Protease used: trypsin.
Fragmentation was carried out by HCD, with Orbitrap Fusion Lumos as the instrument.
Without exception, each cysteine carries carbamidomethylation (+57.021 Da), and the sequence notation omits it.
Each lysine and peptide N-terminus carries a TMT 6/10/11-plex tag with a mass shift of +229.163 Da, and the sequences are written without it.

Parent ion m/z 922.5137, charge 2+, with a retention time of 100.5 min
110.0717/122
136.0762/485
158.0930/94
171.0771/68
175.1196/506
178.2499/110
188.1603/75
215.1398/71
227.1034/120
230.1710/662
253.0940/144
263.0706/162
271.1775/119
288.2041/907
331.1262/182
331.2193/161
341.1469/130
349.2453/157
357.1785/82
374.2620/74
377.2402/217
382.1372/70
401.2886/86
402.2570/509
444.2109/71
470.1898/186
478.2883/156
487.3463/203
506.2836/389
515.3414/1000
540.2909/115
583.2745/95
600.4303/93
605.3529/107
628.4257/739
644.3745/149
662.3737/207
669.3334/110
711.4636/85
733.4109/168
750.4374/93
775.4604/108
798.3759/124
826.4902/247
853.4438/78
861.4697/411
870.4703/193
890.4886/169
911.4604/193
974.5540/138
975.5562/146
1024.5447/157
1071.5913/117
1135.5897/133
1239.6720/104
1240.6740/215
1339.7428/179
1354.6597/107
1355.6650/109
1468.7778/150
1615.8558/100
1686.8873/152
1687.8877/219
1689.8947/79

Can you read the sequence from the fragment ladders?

Neutral mass 1843.013 Da (precursor m/z 922.5137, 2+).

Take water plus a proton (19.018) as the start and read the y series from the C-terminus:
y1 175.1196: +156.1018 = R
y2 288.2041: +113.0845 = L/I
y3 401.2886: +113.0845 = L/I
y5 644.3745: +243.0859 = tentatively D + Q, or E + N, or G + W, order unknown
y7 870.4703: +226.0958 = tentatively E + P, order unknown
y? 1239.6720: +369.2017 = a gap that this step does not resolve
From the end of the y ladder to the whole peptide (MH+): 604.35 = a gap that this step does not resolve

Here is the b series, read from the N-terminus and starting from a proton (1.007):
b1 377.2402: +376.2329 = F with the terminal +229.16
b2 506.2836: +129.0434 = E
b3 605.3529: +99.0693 = V
b4 662.3737: +57.0208 = G
b5 733.4109: +71.0372 = A
b6 861.4697: +128.0588 = Q
b7 974.5540: +113.0843 = L/I

Sequence with mass gaps: FEVGAQL[gap 226.0958][gap 243.0859]LLR. L stands for leucine or isoleucine, which have the same mass.

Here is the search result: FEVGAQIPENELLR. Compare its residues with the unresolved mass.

- PE: calculated 226.095, observed 226.0958
- NE: calculated 243.086, observed 243.0859
Peptide mass: 1843.004 Da (calculated).

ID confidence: 99%
Peak annotations:
  288.20 y2+
  230.17 intact tag
  175.12 y1+
  861.47 b6+
  506.28 b2+
  377.24 b1+
  662.37 b4+
  870.47 y7+
  470.19 internal PENE
  733.41 b5+
  349.25 a1+
  478.29 a2+
  644.37 y5+
  975.56 b7+ 13C
  974.55 b7+
  341.15 internal PEN
  271.18 y2-NH3+
  605.35 b3+
  1239.67 y11+
  583.27 internal PENEL
  158.09 y1-NH3+
  401.29 y3+
  357.18 internal NEL
  853.44 y7-NH3+
Probably co-isolated: TAIIM[Oxidation]DSTGYLTNDIIEEHDIR (3+, m/z 922.47): b2+ 402.26, b3+ 515.34, y4+ 540.29, b4+ 628.43, y5+ 669.33, b5+ 775.46, y6+ 798.38, b6+ 890.49, y7+ 911.46, y8+ 1024.54, b9+ 1135.59, y11+ 1354.66